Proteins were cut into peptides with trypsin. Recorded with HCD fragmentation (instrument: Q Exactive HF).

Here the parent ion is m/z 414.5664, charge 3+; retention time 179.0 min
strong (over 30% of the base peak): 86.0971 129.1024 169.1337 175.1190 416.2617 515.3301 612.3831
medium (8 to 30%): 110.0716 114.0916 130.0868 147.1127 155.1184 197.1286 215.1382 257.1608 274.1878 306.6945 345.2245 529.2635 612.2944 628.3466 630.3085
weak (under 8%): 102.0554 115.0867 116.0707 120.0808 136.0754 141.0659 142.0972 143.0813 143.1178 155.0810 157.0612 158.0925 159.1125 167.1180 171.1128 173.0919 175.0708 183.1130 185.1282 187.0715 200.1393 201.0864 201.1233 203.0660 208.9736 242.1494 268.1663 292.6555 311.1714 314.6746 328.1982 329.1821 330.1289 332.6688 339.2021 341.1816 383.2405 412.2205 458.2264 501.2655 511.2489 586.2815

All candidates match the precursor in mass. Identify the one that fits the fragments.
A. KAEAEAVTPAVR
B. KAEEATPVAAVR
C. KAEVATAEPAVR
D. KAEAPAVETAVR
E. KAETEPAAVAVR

B - KAEEATPVAAVR.

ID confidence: 0.99
Labelled peaks: 102.0554: imm(E), 115.0867: internal AA-CO, 143.0813: internal AA, 143.1178: internal VA-CO, 155.0810: internal AT-H2O, 158.0925: y(1)-NH3, 169.1337: internal PV-CO, 171.1128: internal VA, 173.0919: internal AT, 175.1190: y(1), 183.1130: b(2)-NH3, 197.1286: internal PV, 200.1393: b(2), 201.0864: internal AE, 242.1494: internal VAA, 257.1608: y(2)-NH3, 268.1663: internal PVA, 274.1878: y(2), 306.6945: y(6)^2, 311.1714: b(3)-H2O, 328.1982: y(3)-NH3, 329.1821: b(3), 330.1289: internal AEE, 339.2021: internal PVAA, 345.2245: y(3), 416.2617: y(4), 458.2264: b(4), 501.2655: a(5), 511.2489: b(5)-H2O, 515.3301: y(5), 529.2635: b(5), 612.2944: b(6)-H2O, 612.3831: y(6), 630.3085: b(6)